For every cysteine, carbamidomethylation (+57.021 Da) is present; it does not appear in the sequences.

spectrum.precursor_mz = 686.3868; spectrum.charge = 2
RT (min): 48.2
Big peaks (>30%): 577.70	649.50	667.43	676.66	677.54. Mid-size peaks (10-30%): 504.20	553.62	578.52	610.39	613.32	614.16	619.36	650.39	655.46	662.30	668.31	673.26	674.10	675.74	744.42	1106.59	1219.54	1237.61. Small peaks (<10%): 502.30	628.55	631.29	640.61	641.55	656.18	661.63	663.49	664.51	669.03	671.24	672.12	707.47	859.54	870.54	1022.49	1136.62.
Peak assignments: 502.30 (y_4), 613.32 (y_5-H2O), 619.36 (y_10++), 628.55 (b_5), 631.29 (y_5), 677.54 (precursor-H2O++), 744.42 (y_6), 859.54 (y_7), 870.54 (b_7), 1022.49 (y_8), 1106.59 (b_9), 1136.62 (y_9), 1219.54 (b_10), 1237.61 (y_10)
Top candidate: K(+6)TNYDIEHVIK(+6)
Confidence: firm
Modified residues: a heavy SILAC label on K1 and a heavy SILAC label on K11; Chemical formula: C49[13C]12H98N16O19; Mass error: -0.5 ppm; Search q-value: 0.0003; From protein: Annexin A6 (Anxa6, P14824); Protein positions: 569-579; Taxon: Mus musculus

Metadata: The material is from Mus musculus. Sample details: strain: TtT/GF; material: cultured cells; silac mix: vehicle (light) and TGFβ (heavy); fraction: fraction 15. Protease used: trypsin. Acquisition was done on LTQ Orbitrap. The fragment scans are low resolution (about ±0.5 m/z).